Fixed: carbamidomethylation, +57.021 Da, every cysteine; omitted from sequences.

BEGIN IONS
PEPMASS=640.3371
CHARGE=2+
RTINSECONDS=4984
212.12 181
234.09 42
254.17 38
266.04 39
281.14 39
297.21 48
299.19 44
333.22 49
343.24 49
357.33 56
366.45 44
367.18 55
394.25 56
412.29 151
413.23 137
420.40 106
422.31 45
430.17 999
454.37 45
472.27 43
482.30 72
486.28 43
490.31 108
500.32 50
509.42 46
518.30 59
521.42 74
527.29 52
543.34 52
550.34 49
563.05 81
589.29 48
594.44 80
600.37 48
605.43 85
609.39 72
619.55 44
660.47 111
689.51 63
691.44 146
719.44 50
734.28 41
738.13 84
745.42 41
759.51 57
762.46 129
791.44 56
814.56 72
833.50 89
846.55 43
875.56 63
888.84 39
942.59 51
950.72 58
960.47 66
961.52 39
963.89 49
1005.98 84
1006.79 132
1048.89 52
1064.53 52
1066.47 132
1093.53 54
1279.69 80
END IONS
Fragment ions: 234.09 [y2+], 333.22 [y3+], 420.40 [y4+], 430.17 [b4-NH3+], 490.31 [a5+], 500.32 [b5-H2O+], 518.30 [b5+], 521.42 [y5+], 589.29 [b6+], 660.47 [b7+], 691.44 [y7+], 745.42 [y8-NH3+], 759.51 [b8+], 762.46 [y8+], 833.50 [y9+], 1093.53 [y11+]
Candidate sequences:
#1 VSEMAAAVTSVSK, firm
Mods: none | Cleavages seen: 9 of 12 | Measured neutral mass: 1278.660 Da

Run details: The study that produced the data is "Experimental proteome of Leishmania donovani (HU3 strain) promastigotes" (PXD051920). The analysed material came from Leishmania donovani. Mid-log promastigotes lysed in SDS/urea buffer; S-Trap trypsin digestion or short-run SDS-PAGE in-gel digestion with trypsin or chymotrypsin; C18 desalting; nanoLC (180 min gradient, C18) on LTQ-Orbitrap Velos Pro, top-20 DDA with dynamic exclusion. Sample details: strain: HU3; material: promastigote cells; time: mid-logarithmic growth phase; medium: RPMI with 10% fetal bovine serum and hemin. The protease used was trypsin. Run on LTQ Orbitrap Velos. MS2 resolution: low (0.5 m/z tolerance).